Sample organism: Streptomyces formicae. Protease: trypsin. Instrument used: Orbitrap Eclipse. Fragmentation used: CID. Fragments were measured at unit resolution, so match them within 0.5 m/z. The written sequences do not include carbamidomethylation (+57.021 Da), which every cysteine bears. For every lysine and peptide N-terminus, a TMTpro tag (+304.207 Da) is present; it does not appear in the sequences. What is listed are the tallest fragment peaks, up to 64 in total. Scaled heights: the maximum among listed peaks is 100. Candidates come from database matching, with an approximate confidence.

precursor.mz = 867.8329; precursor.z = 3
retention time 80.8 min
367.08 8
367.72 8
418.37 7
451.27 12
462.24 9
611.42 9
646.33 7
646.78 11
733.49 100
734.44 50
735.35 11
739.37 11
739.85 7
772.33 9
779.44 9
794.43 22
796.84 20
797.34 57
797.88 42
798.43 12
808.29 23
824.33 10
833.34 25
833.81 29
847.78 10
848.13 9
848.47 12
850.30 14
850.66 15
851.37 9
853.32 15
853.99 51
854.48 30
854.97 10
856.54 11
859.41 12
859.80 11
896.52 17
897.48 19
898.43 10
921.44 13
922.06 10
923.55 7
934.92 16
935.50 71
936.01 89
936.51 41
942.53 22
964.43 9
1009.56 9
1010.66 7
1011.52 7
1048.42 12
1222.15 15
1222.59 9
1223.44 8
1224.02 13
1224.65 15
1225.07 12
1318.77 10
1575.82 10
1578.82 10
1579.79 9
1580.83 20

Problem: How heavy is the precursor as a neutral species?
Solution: From (m/z − 1.00728) × 3 we get 2600.477 Da.

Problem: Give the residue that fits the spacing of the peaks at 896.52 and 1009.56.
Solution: The residue matching the gap of 113.04 is leucine or isoleucine (L/I), residue mass 113.08.

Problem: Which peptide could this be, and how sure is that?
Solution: KADSPLAWDIYPQGK
Confidence: very strong, 99%

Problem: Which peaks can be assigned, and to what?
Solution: 733.49 [y4], 935.50 [b11++], 797.34 [b9++], 853.99 [b10++], 734.44 [y4 isotope], 897.48 [y13++], 896.52 [y5], 451.27 [y1], 462.24 [b3++], 1009.56 [y6], 367.72 [y4++], 923.55 [b3], 646.33 [b7++]

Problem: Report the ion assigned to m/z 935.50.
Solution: Ion: b11++. m/z: 935.50. Corresponds to the first 11 residues (KADSPLAWDIY), charge 2+.

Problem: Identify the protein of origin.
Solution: Maltodextrin glucosidase (KY5_1495c, A0A291Q4T6), residues 618 to 632.